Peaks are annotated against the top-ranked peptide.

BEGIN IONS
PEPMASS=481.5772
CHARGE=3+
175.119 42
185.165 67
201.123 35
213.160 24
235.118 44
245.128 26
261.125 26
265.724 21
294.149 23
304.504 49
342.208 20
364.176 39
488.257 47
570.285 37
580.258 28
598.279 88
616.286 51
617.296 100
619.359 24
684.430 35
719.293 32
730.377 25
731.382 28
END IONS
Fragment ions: 175.119 is y1; 488.257 is y4; 617.296 is y5; 730.377 is y6; 235.118 is b2; 616.286 is b5; 364.176 is b3-H2O; 598.279 is b5-H2O; 245.128 is internal-PF
Hits: {"HPFSFPLENQAR": "very high"}
Mods: none
Intensity explained: 51%
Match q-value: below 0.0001
Protein's organism: Homo sapiens
Precursor neutral mass: 1441.710 Da
Order taken from the database: H1-P2, F3-F5, N9-A11

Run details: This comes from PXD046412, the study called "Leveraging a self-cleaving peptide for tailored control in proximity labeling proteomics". Organism: Homo sapiens. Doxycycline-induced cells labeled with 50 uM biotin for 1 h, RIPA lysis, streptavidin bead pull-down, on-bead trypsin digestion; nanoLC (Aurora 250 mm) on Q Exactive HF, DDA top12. The sample: material: cells; extract: streptavidin pull-down of biotinylated proteins. Peptides were generated by digestion with trypsin. The mass spectrometer was Q Exactive HF. These are deconvoluted peaks, so an ion of higher charge, the precursor included, can appear at its 1+ m/z.